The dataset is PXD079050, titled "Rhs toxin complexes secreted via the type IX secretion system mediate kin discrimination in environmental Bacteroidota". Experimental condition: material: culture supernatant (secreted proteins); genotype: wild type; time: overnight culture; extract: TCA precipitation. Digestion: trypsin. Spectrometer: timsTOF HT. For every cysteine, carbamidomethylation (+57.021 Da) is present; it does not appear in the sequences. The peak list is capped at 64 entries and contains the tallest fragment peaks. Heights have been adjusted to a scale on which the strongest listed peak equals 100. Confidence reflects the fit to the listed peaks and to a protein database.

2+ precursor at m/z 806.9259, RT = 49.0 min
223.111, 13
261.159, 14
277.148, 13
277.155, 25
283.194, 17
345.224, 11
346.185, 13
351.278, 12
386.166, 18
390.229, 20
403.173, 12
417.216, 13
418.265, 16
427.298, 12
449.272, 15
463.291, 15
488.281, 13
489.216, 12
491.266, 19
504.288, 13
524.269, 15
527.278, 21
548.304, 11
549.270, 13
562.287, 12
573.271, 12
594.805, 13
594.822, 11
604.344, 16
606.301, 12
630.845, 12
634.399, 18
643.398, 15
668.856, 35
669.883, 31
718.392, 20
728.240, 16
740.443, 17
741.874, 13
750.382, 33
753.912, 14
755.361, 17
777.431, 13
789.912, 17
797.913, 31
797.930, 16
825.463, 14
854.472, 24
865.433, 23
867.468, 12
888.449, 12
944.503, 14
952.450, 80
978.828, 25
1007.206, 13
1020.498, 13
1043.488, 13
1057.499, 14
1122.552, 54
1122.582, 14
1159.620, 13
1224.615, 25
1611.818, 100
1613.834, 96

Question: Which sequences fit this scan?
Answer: IYLTGLSM[+15.9949]GGWGTLK
Estimated confidence: almost certain

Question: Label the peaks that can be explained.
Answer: [(952.450, "y9+"), (1122.552, "y11+"), (668.856, "y13++"), (750.382, "y14++"), (797.913, "prec-H2O++"), (277.155, "b2+"), (865.433, "y8+"), (718.392, "y7+"), (604.344, "y5+"), (418.265, "y4+"), (524.269, "y10-H2O++"), (741.874, "y14-NH3++"), (548.304, "b5+")]

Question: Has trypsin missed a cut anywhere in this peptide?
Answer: None were missed.

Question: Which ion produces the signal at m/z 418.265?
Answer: m/z 418.265 is identified as y4+, representing the last 4 residues (GTLK), charge 1+.

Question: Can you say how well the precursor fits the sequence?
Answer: Compared with the calculated m/z (806.9238), the error amounts to +2.6 ppm.